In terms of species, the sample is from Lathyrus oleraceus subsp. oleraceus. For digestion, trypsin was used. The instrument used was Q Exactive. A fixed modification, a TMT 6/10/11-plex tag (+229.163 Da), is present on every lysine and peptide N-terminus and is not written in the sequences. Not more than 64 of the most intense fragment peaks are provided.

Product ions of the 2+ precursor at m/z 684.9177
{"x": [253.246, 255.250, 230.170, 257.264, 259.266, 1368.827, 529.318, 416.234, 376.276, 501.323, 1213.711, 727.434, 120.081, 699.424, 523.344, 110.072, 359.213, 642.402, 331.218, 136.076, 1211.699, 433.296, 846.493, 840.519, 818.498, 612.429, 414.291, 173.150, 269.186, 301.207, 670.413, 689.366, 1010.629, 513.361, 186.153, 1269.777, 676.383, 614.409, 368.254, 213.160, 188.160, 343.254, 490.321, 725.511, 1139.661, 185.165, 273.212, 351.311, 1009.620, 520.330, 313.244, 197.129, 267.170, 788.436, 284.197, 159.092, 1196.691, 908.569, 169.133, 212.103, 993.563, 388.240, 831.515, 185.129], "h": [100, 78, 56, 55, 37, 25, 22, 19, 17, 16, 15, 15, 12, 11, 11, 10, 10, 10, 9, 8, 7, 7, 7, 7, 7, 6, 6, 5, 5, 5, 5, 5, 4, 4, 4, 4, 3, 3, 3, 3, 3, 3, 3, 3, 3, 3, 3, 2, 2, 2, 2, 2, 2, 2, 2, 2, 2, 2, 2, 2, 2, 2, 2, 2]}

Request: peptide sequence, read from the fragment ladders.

Precursor neutral mass is 1367.821 Da (m/z 684.9177, charge state 2+).

y ladder (C-terminus first), start = water + proton (19.018):
y1 376.276: +357.258 = K(+229.16)
y2 523.344: +147.068 = F
y3 670.413: +147.069 = F
y4 727.434: +57.021 = G
y5 840.519: +113.085 = L/I
y7 1010.629: +170.110 = a mass that would fit A + V, or G + L/I
MH+ minus the last y ion: 358.20 = E with the terminal +229.16

b ladder, starting at 1.007 for a proton, read from the N-terminus:
b1 359.213: +358.206 = E with the terminal +229.16
b2 416.234: +57.021 = G
b3 529.318: +113.084 = L/I
b4 642.402: +113.084 = L/I
b5 699.424: +57.022 = G
b6 846.493: +147.069 = F
b7 993.563: +147.070 = F
Whole peptide (MH+, less water) minus the last b ion: 357.25 = K(+229.16)

The assignment is EGLLGFFK, and calculation gives its mass as 1367.822 Da. These steps cannot tell L from I.

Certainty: 0.99
Peak labels: 120.08: imm F; 230.17: whole tag; 284.20: internal GLL; 331.22: a1; 359.21: b1; 376.28: y1; 388.24: a2; 416.23: b2; 501.32: a3; 523.34: y2; 529.32: b3; 614.41: a4; 642.40: b4; 670.41: y3; 699.42: b5; 727.43: y4; 818.50: a6; 840.52: y5; 846.49: b6; 993.56: b7; 1010.63: y7; 1368.83: parent